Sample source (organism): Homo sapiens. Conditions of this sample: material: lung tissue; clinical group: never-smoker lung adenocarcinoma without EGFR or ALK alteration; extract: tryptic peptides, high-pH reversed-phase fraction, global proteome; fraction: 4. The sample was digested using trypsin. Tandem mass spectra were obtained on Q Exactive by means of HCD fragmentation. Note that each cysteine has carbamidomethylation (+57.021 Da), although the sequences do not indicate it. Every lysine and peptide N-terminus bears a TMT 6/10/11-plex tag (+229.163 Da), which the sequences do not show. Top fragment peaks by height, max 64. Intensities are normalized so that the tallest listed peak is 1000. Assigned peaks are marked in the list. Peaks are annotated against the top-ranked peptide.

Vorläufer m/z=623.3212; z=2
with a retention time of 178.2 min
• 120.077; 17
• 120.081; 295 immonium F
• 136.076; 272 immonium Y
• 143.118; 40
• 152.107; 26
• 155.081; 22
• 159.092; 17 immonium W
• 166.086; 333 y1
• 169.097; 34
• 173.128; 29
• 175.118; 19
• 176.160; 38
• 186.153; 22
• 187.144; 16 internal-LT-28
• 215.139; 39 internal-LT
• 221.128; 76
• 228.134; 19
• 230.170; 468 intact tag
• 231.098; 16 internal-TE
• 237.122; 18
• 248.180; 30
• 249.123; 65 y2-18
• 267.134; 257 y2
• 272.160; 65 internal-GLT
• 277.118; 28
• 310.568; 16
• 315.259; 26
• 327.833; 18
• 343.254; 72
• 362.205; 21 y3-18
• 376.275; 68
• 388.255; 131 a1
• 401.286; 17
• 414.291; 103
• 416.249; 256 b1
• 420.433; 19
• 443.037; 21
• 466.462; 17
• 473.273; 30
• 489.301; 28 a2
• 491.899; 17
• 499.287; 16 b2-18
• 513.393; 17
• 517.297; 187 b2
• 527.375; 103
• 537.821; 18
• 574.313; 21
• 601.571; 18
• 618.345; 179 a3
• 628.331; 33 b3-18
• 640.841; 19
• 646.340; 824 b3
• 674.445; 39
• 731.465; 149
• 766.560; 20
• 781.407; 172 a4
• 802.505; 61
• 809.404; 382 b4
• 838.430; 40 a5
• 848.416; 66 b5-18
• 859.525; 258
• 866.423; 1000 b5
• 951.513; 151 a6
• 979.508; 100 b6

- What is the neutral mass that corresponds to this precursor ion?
  1244.628 Da, which is the difference m/z − 1.00728 multiplied by 2.

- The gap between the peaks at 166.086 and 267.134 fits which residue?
  Peak-to-peak difference 101.048; matches threonine (T), residue mass 101.048.

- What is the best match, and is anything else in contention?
  WTEYGLTF
Match probability: 99%
Lower-ranked matches: none

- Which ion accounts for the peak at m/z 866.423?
  The signal at m/z 866.423 is annotated b5: the first 5 residues (WTEYG), charge 1+.

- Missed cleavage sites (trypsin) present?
  The peptide contains none.

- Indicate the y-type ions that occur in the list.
  y1 and y2.

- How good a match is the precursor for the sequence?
  The m/z calculates to 623.3213, so the error is -0.1 ppm.